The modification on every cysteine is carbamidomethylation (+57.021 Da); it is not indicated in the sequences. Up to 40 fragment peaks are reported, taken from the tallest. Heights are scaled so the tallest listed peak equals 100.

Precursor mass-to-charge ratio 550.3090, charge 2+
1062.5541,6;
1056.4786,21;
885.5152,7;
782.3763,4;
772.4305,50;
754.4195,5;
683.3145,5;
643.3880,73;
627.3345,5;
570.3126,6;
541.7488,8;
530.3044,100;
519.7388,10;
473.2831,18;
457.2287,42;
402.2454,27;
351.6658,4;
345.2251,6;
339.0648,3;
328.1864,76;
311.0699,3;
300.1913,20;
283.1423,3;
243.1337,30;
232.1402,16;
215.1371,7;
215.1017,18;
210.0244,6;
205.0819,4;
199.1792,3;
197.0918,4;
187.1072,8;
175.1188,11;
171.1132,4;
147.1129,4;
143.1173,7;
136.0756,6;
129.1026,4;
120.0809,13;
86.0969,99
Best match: (fo)-SVLELGAGIGR [0.90]
Chemical formula: C47H82N14O16
Precursor error: +0.1 ppm
Cleavages seen: 9 of 10
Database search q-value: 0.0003
Order not fixed by the main ion series: S1-V2
Identified fragments: 175.1188 is y1, 232.1402 is y2, 345.2251 is y3, 402.2454 is y4, 473.2831 is y5, 530.3044 is y6, 643.3880 is y7, 772.4305 is y8, 885.5152 is y9, 215.1017 is b2, 328.1864 is b3, 457.2287 is b4, 570.3126 is b5, 627.3345 is b6, 754.4195 is y8-H2O, 197.0918 is b2-H2O, 187.1072 is a2, 300.1913 is a3, 143.1173 is LG-CO internal, 171.1132 is LG internal, 215.1371 is LE-CO internal, 243.1337 is LE internal, 86.0969 is Imm-L/I

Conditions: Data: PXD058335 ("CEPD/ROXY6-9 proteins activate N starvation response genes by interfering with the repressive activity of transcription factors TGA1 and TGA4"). Derived from Arabidopsis thaliana. Recorded for this sample: strain: Col-0; material: root; treatment: biotin 150 µM, 1 h; extract: streptavidin pull-down of biotinylated proteins. Proteins were digested with trypsin. Acquisition instrument: Q Exactive HF. Note that fragments of known charge are reported as if singly charged.